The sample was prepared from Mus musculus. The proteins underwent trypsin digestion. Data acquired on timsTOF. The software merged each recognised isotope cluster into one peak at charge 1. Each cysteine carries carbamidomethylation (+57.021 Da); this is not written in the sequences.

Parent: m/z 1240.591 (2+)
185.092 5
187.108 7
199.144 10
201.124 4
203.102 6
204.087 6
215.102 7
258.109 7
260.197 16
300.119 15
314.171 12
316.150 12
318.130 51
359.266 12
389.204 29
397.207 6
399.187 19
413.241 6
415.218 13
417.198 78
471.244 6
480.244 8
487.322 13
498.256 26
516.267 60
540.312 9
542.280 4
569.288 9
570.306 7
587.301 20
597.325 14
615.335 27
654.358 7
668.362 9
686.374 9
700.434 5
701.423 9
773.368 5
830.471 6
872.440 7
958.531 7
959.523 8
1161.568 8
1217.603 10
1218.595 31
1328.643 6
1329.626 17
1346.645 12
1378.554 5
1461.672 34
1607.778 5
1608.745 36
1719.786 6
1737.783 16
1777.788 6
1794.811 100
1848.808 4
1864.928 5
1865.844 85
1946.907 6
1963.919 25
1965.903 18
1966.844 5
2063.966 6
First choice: TTDVVVAGEFDQGSDEEN[+0.9840]VQVLK, 0.80; something unlisted, 0.20
Observed mass: 2479.167 Da
Identified fragments:
b2-H2O: 185.092
DV-CO internal: 187.108
VV internal: 199.144
b2: 203.102
DV internal: 215.102
AGE internal: 258.109
y2: 260.197
b3-H2O: 300.119
DVV internal: 314.171
TDV internal: 316.150
b3: 318.130
y3: 359.266
a4: 389.204
b4-H2O: 399.187
DVVV internal: 413.241
TDVV internal: 415.218
b4: 417.198
y4: 487.322
b5-H2O: 498.256
b5: 516.267
b6-H2O: 597.325
b6: 615.335
b7-H2O: 668.362
b7: 686.374
y6: 701.423
y7: 830.471
b9: 872.440
y10: 1161.568
y11: 1218.595
y12-H2O: 1328.643
y12-NH3: 1329.626
y12: 1346.645
y13: 1461.672
y14: 1608.745
y15-H2O: 1719.786
y15: 1737.783
y16-NH3: 1777.788
y16: 1794.811
y17-NH3: 1848.808
y17: 1865.844
y18-H2O: 1946.907
y19: 2063.966